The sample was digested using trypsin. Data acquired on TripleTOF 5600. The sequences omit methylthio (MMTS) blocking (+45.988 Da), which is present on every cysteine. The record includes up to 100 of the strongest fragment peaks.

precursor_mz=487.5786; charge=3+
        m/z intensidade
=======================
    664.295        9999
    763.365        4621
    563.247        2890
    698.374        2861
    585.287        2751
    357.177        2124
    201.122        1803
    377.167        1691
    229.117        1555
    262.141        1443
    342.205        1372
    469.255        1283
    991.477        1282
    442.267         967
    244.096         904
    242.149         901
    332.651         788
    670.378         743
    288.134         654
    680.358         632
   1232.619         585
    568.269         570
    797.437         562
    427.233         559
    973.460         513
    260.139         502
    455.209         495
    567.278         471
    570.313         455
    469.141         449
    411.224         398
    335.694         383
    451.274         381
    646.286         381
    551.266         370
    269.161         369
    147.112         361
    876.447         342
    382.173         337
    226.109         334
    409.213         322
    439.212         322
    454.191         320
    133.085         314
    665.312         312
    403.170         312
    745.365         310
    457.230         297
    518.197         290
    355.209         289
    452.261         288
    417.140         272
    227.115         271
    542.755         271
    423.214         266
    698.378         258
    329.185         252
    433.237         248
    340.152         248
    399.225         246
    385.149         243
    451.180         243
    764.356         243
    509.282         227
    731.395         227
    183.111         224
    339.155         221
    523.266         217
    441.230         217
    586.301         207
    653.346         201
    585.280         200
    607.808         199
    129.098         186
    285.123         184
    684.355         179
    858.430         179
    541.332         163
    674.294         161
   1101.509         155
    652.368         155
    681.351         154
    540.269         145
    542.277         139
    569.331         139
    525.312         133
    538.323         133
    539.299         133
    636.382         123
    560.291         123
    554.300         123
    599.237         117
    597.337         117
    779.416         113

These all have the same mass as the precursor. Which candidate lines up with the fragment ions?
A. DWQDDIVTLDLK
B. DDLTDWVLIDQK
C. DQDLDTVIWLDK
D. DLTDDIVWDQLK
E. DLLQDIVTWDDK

Answer: E
Per candidate, the matched b and y ions number 1 for A, 1 for B, 3 for C, 3 for D and 15 for E.

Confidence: 99%
Assignments:
- y1, 147.112
- a2, 201.122
- b2, 229.117
- int LQ, 242.149
- int TW-CO, 260.139
- y2, 262.141
- int TW, 288.134
- y5++, 332.651
- b3, 342.205
- int LQD, 357.177
- y3, 377.167
- int WDD, 417.140
- y9-H2O++, 551.266
- y4, 563.247
- b5-H2O, 567.278
- b5, 585.287
- y10-H2O++, 607.808
- y5-H2O, 646.286
- y5, 664.295
- a6, 670.378
- b6-H2O, 680.358
- b6-NH3, 681.351
- b6, 698.374
- y6, 763.365
- b7, 797.437
- y7-H2O, 858.430
- y7, 876.447
- y8-H2O, 973.460
- y8, 991.477
- y10, 1232.619